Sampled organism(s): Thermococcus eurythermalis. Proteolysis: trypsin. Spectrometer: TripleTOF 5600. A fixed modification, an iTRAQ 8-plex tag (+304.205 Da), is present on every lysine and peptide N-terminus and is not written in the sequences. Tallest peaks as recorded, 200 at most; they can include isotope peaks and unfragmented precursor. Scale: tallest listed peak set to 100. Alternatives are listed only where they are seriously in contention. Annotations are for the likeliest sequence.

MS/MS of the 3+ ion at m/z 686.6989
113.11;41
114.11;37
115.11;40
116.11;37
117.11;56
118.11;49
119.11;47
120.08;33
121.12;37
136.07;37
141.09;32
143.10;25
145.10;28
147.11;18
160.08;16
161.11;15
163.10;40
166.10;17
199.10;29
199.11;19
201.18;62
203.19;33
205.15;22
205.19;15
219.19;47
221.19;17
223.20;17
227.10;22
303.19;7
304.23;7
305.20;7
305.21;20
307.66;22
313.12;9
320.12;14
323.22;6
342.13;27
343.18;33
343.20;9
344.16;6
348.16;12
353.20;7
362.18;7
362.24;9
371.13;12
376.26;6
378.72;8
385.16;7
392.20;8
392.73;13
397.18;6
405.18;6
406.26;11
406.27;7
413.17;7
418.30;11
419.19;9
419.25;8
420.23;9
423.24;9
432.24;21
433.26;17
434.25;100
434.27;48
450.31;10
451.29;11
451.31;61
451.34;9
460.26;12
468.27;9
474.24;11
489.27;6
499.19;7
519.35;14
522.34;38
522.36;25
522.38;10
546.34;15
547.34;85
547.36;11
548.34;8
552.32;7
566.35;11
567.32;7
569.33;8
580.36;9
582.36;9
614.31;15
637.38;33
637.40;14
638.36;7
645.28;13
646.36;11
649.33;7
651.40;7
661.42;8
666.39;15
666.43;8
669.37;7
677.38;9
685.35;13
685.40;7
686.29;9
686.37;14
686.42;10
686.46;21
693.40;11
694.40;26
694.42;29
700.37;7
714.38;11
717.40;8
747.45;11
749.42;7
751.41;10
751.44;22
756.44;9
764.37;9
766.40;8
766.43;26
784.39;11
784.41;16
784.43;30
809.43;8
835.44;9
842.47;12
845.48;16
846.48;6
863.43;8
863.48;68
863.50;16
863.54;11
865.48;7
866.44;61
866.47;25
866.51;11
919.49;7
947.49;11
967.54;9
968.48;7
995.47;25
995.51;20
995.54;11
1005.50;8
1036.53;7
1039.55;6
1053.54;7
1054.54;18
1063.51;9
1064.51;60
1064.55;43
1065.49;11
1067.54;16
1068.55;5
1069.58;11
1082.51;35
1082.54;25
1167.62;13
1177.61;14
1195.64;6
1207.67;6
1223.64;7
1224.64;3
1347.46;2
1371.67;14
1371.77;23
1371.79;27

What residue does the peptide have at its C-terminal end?
Lysine, K.

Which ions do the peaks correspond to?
[(434.25, "b1"), (547.34, "b2"), (863.48, "y5"), (451.31, "y1"), (866.44, "b5"), (1064.51, "b7-H2O"), (117.11, "reporter"), (118.11, "reporter"), (119.11, "reporter"), (113.11, "reporter"), (115.11, "reporter"), (114.11, "reporter"), (116.11, "reporter"), (121.12, "reporter"), (637.38, "y3"), (766.43, "y4"), (694.40, "b3"), (522.36, "y2"), (1082.54, "b7"), (751.44, "b4"), (432.24, "y5 2+"), (305.21, "cleaved tag"), (995.51, "b6"), (1054.54, "a7"), (845.48, "y5-H2O"), (1177.61, "b8-H2O"), (320.12, "int FGD"), (519.35, "a2"), (406.26, "a1"), (423.24, "y5-H2O 2+"), (548.34, "b2 isotope"), (846.48, "y5-H2O isotope")]

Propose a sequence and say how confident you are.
{"EIFGDESIPEDAK": "near certain"}

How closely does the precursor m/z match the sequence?
Expected m/z 686.6999; deviation -1.4 ppm.

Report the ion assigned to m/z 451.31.
For m/z 451.31, the assignment is y1: the last residue (K), charge 1+.

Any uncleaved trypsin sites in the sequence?
No missed cleavages.

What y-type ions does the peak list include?
y1, y2, y3, y4 and y5.